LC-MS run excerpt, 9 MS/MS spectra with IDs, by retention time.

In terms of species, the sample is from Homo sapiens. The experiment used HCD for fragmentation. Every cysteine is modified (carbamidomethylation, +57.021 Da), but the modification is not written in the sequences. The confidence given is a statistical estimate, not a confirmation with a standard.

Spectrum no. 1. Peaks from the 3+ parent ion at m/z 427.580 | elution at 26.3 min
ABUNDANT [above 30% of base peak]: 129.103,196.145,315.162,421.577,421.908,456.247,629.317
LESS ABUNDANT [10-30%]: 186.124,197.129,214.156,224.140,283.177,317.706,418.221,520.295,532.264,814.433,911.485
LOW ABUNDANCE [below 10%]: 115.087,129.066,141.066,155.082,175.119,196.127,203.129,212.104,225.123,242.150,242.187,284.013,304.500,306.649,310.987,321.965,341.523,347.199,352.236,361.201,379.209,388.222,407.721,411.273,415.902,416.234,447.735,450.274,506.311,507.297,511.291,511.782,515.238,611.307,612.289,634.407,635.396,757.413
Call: QLKPGKPNGWR, 0.99
Monoisotopic mass: 1279.7149 Da; Taxon: Homo sapiens; Neutral mass: 1279.718 Da
Fragment assignments: 175.119 y1, 361.201 y2, 418.221 y3, 532.264 y4, 629.317 y5, 315.162 y5^2, 757.413 y6, 379.209 y6^2, 814.433 y7, 407.721 y7^2, 911.485 y8, 456.247 y8^2, 304.500 y8^3, 520.295 y9^2, 347.199 y9^3, 242.150 b2, 515.238 y4-NH3, 612.289 y5-NH3, 306.649 y5-NH3^2, 447.735 y8-NH3^2, 511.782 y9-NH3^2, 224.140 b2-H2O, 225.123 b2-NH3, 352.236 b3-H2O, 450.274 b4-NH3, 506.311 b5-H2O, 507.297 b5-NH3, 634.407 b6-H2O, 635.396 b6-NH3, 317.706 b6-H2O^2, 214.156 a2, 421.577 p-H2O^3, 421.908 p-NH3^3, 155.082 internal-PG, 186.124 internal-GK, 212.104 internal-PN, 242.187 internal-LK, 283.177 internal-KPG, 411.273 internal-KPGK

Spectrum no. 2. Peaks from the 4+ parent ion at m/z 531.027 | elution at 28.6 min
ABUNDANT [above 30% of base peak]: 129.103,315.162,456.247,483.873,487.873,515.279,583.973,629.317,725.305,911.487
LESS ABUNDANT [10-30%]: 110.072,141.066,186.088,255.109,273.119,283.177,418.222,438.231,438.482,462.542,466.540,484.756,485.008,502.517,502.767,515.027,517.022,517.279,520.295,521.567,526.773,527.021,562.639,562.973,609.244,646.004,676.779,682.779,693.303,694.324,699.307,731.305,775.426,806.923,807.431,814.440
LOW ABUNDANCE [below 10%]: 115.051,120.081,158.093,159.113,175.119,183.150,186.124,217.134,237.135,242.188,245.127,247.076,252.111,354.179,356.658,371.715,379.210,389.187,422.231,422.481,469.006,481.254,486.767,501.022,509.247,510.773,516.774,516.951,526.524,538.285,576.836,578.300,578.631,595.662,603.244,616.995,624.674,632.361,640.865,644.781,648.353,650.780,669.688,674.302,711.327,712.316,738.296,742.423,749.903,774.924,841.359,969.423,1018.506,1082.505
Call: GGASVHNAM[+15.9949]QLKPGKPNGWR, 0.99
Monoisotopic mass: 2120.0698 Da; Taxon: Homo sapiens; Neutral mass: 2120.079 Da
Fragment assignments: 175.119 y1, 418.222 y3, 629.317 y5, 315.162 y5^2, 379.210 y6^2, 814.440 y7, 911.487 y8, 456.247 y8^2, 520.295 y9^2, 576.836 y10^2, 640.865 y11^2, 749.903 y13^2, 806.923 y14^2, 538.285 y14^3, 583.973 y15^3, 616.995 y16^3, 646.004 y17^3, 484.756 y17^4, 669.688 y18^3, 502.517 y18^4, 516.774 y19^4, 115.051 b2, 186.088 b3, 273.119 b4, 509.247 b6, 694.324 b8, 841.359 b9, 969.423 b10, 1082.505 b11, 774.924 y14-CH4SO^2, 255.109 b4-H2O, 354.179 b5-H2O, 1018.506 b11-CH4SO, 158.093 a3, 245.127 a4, 481.254 a6, 515.027 p-CH4SO^4, 526.524 p-H2O^4, 526.773 p-NH3^4, 186.124 internal-GK, 237.135 internal-VH, 242.188 internal-LK, 252.111 internal-HN, 283.177 internal-KPG, 389.187 internal-M[+15.9949]QL, 517.279 internal-M[+15.9949]QLK, 110.072 immonium H, 485.008 y17^4 iso1, 502.767 y18^4 iso1, 515.279 p-CH4SO^4 iso1, 517.022 y19^4 iso1, 527.021 p-NH3^4 iso1, 775.426 y14-CH4SO^2 iso1, 807.431 y14^2 iso1

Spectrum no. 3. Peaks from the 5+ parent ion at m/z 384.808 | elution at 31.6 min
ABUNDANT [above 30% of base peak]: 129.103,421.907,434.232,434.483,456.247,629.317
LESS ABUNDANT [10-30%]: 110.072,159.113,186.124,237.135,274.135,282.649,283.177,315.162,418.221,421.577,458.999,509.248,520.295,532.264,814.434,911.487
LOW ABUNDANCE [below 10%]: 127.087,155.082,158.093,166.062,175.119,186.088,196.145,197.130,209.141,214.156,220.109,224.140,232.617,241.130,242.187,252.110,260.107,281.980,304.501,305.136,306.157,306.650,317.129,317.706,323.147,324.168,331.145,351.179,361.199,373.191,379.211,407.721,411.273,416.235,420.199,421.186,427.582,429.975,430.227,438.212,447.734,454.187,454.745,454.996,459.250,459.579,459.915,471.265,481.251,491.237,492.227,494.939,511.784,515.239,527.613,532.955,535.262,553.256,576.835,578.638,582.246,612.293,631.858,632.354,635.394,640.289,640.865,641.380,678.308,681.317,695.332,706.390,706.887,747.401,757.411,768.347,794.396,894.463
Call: SVHNAMQLKPGKPNGWR, 0.99
Monoisotopic mass: 1918.9948 Da; Taxon: Homo sapiens; Neutral mass: 1919.004 Da
Fragment assignments: 175.119 y1, 361.199 y2, 418.221 y3, 532.264 y4, 629.317 y5, 315.162 y5^2, 757.411 y6, 379.211 y6^2, 814.434 y7, 407.721 y7^2, 911.487 y8, 456.247 y8^2, 304.501 y8^3, 520.295 y9^2, 576.835 y10^2, 640.865 y11^2, 427.582 y11^3, 706.390 y12^2, 471.265 y12^3, 494.939 y13^3, 532.955 y14^3, 578.638 y15^3, 324.168 b3, 438.212 b4, 509.248 b5, 640.289 b6, 768.347 b7, 158.093 y1-NH3, 515.239 y4-NH3, 612.293 y5-NH3, 306.650 y5-NH3^2, 894.463 y8-NH3, 447.734 y8-NH3^2, 511.784 y9-NH3^2, 632.354 y11-NH3^2, 306.157 b3-H2O, 420.199 b4-H2O, 421.186 b4-NH3, 491.237 b5-H2O, 159.113 a2, 481.251 a5, 127.087 internal-PG-CO, 155.082 internal-PG, 186.088 internal-NA, 186.124 internal-GK, 209.141 internal-VH-CO, 237.135 internal-VH, 242.187 internal-LK, 252.110 internal-HN, 260.107 internal-MQ, 283.177 internal-KPG, 317.129 internal-NAM, 323.147 internal-HNA, 331.145 internal-AMQ, 351.179 internal-VHN, 373.191 internal-MQL, 411.273 internal-KPGK, 454.187 internal-HNAM, 110.072 immonium H, 706.887 y12^2 iso1

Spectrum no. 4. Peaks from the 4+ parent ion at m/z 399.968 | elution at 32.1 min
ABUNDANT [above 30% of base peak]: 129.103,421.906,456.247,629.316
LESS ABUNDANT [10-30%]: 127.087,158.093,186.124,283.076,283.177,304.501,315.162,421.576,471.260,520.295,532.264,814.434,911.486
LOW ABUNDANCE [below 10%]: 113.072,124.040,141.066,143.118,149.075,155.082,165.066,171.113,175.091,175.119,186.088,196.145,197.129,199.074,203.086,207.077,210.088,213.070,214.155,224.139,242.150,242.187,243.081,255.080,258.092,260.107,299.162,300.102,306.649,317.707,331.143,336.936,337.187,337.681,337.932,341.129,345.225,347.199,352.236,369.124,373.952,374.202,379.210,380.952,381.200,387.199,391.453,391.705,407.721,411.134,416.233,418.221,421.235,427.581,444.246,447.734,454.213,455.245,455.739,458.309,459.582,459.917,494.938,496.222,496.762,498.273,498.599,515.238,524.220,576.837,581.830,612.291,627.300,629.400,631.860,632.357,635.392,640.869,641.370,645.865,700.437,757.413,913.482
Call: NAMQLKPGKPNGWR, 0.99
Monoisotopic mass: 1595.8355 Da; Taxon: Homo sapiens; Neutral mass: 1595.843 Da
Fragment assignments: 175.119 y1, 418.221 y3, 532.264 y4, 629.316 y5, 315.162 y5^2, 757.413 y6, 379.210 y6^2, 814.434 y7, 407.721 y7^2, 911.486 y8, 456.247 y8^2, 304.501 y8^3, 520.295 y9^2, 347.199 y9^3, 576.837 y10^2, 640.869 y11^2, 427.581 y11^3, 471.260 y12^3, 494.938 y13^3, 186.088 b2, 515.238 y4-NH3, 612.291 y5-NH3, 306.649 y5-NH3^2, 447.734 y8-NH3^2, 632.357 y11-NH3^2, 300.102 b3-NH3, 158.093 a2, 127.087 internal-PG-CO, 155.082 internal-PG, 175.091 internal-AM-CO, 186.124 internal-GK, 203.086 internal-AM, 214.155 internal-QL-CO, 242.150 internal-QL, 242.187 internal-LK, 260.107 internal-MQ, 283.177 internal-KPG, 331.143 internal-AMQ, 641.370 y11^2 iso1

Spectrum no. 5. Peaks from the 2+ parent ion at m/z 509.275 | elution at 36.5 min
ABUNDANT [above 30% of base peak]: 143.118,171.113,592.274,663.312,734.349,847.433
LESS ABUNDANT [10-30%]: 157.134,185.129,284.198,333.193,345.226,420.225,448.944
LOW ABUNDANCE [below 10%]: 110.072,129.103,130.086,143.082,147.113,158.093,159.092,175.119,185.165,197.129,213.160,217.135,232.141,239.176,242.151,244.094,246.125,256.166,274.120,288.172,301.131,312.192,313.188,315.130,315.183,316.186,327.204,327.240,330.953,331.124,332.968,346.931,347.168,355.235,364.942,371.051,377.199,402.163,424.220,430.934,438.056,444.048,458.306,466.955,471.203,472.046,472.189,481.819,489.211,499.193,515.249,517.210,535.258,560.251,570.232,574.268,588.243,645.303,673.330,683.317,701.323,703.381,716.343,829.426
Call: AVLAAGDSWK, 0.99
Monoisotopic mass: 1016.5291 Da; Taxon: Homo sapiens; Neutral mass: 1016.535 Da
Fragment assignments: 147.113 y1, 333.193 y2, 420.225 y3, 535.258 y4, 592.274 y5, 663.312 y6, 734.349 y7, 847.433 y8, 424.220 y8^2, 171.113 b2, 284.198 b3, 355.235 b4, 129.103 y1-H2O, 130.086 y1-NH3, 315.183 y2-H2O, 574.268 y5-H2O, 645.303 y6-H2O, 716.343 y7-H2O, 829.426 y8-H2O, 143.118 a2, 327.240 a4, 143.082 internal-AA, 157.134 internal-LA-CO, 185.129 internal-LA, 185.165 internal-VL-CO, 213.160 internal-VL, 244.094 internal-AGD, 246.125 internal-SW-CO, 256.166 internal-LAA, 274.120 internal-SW, 313.188 internal-LAAG, 315.130 internal-AAGD, 331.124 internal-AGDS, 159.092 immonium W

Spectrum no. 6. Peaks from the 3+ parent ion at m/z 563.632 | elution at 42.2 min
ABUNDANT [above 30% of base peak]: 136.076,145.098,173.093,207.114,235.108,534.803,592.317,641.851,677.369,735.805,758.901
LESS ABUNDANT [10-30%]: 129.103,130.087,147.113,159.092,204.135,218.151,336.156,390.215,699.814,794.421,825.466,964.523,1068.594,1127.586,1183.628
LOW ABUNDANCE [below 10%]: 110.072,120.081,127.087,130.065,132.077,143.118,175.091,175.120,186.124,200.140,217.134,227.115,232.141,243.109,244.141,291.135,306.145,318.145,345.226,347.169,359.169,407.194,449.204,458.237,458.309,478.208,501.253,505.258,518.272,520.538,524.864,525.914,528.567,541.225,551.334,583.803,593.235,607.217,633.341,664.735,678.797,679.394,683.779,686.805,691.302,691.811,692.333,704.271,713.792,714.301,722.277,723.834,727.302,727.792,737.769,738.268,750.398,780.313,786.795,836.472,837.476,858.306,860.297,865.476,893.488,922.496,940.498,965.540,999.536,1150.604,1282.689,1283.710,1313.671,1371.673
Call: TAYAVN[+0.9840]SRPPLQWGK, 0.99
Monoisotopic mass: 1687.8682 Da; Taxon: Homo sapiens; Neutral mass: 1687.874 Da
Fragment assignments: 147.113 y1, 204.135 y2, 390.215 y3, 518.272 y4, 825.466 y7, 1068.594 y9, 534.803 y9^2, 1183.628 y10, 592.317 y10^2, 1282.689 y11, 641.851 y11^2, 677.369 y12^2, 758.901 y13^2, 794.421 y14^2, 173.093 b2, 336.156 b3, 407.194 b4, 129.103 y1-H2O, 130.087 y1-NH3, 186.124 y2-H2O, 583.803 y10-NH3^2, 633.341 y11-NH3^2, 318.145 b3-H2O, 691.302 b7-NH3, 145.098 a2, 207.114 internal-AY-CO, 235.108 internal-AY, 244.141 internal-SR, 306.145 internal-AYA, 359.169 internal-N[+0.9840]SR, 449.204 internal-YAVN[+0.9840], 458.237 internal-VN[+0.9840]SR, 136.076 immonium Y, 159.092 immonium W

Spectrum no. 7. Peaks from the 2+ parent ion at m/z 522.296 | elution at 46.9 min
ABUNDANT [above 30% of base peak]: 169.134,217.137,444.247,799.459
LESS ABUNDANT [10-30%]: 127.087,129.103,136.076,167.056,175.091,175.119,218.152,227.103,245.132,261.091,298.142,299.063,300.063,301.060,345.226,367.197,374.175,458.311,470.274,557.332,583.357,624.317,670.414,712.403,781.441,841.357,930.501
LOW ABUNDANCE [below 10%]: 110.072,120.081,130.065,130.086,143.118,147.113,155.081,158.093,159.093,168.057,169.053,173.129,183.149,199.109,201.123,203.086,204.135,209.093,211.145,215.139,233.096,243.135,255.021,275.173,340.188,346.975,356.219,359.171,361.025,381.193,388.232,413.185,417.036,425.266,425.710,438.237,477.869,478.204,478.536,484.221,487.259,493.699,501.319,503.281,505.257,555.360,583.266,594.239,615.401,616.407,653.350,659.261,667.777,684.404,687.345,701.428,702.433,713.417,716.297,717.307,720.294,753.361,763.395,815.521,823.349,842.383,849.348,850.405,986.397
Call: LMELLPEAK, 0.99
Monoisotopic mass: 1042.5733 Da; Taxon: Homo sapiens; Neutral mass: 1042.577 Da
Fragment assignments: 147.113 y1, 218.152 y2, 444.247 y4, 557.332 y5, 670.414 y6, 799.459 y7, 930.501 y8, 245.132 b2, 374.175 b3, 487.259 b4, 129.103 y1-H2O, 130.086 y1-NH3, 201.123 y2-NH3, 781.441 y7-H2O, 217.137 a2, 298.142 internal-PEA, 340.188 internal-LPE, 356.219 internal-ELL

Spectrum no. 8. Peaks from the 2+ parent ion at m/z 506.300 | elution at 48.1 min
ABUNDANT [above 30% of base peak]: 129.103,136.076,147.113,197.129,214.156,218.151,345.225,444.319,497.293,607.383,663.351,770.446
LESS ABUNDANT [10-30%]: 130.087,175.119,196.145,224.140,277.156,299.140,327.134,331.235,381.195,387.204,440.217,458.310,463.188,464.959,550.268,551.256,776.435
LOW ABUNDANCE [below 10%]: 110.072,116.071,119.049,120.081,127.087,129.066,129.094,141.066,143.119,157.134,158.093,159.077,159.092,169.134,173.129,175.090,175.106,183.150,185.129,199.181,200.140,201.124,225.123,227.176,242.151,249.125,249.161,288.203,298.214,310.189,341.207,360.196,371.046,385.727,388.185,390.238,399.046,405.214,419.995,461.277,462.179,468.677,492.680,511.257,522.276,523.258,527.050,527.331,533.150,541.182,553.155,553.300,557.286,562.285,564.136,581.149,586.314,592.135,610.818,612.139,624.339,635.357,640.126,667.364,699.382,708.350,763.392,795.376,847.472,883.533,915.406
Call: QLYYLLAK, 0.99
Monoisotopic mass: 1010.5801 Da; Taxon: Homo sapiens; Neutral mass: 1010.585 Da
Fragment assignments: 147.113 y1, 218.151 y2, 331.235 y3, 444.319 y4, 607.383 y5, 770.446 y6, 385.727 y6^2, 883.533 y7, 242.151 b2, 405.214 b3, 129.103 y1-H2O, 130.087 y1-NH3, 200.140 y2-H2O, 201.124 y2-NH3, 224.140 b2-H2O, 225.123 b2-NH3, 387.204 b3-H2O, 388.185 b3-NH3, 550.268 b4-H2O, 551.256 b4-NH3, 663.351 b5-H2O, 776.435 b6-H2O, 847.472 b7-H2O, 214.156 a2, 497.293 p-H2O^2, 157.134 internal-LA-CO, 185.129 internal-LA, 199.181 internal-LL-CO, 227.176 internal-LL, 249.161 internal-LY-CO, 277.156 internal-LY, 298.214 internal-LLA, 299.140 internal-YY-CO, 327.134 internal-YY, 390.238 internal-YLL, 440.217 internal-LYY, 461.277 internal-YLLA, 553.300 internal-LYYL, 136.076 immonium Y

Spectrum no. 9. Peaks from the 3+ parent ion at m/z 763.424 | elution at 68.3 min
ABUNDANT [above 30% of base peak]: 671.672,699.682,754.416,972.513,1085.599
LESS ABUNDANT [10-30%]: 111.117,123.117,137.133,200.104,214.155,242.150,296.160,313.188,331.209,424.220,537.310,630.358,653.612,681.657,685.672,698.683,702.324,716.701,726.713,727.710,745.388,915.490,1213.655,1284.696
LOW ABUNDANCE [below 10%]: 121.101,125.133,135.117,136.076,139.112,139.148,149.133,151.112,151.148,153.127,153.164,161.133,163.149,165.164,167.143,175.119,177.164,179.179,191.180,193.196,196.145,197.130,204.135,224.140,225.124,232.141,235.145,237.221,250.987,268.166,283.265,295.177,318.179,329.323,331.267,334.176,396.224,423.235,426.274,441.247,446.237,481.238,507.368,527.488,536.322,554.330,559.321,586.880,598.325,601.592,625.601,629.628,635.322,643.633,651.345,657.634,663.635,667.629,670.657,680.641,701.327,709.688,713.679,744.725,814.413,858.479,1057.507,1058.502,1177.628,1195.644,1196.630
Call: [+42.0106]-GEKIHRQLAQLGGLDALDVGR, 0.99
Monoisotopic mass: 2287.2397 Da; Taxon: Homo sapiens; Neutral mass: 2287.250 Da
Fragment assignments: 175.119 y1, 232.141 y2, 331.209 y3, 446.237 y4, 559.321 y5, 630.358 y6, 745.388 y7, 915.490 y9, 972.513 y10, 1085.599 y11, 1213.655 y12, 1284.696 y13, 1195.644 y12-H2O, 1196.630 y12-NH3, 598.325 y12-H2O^2, 754.416 y15-H2O^2, 313.188 internal-QLA, 426.274 internal-LAQL, 441.247 internal-QLAQ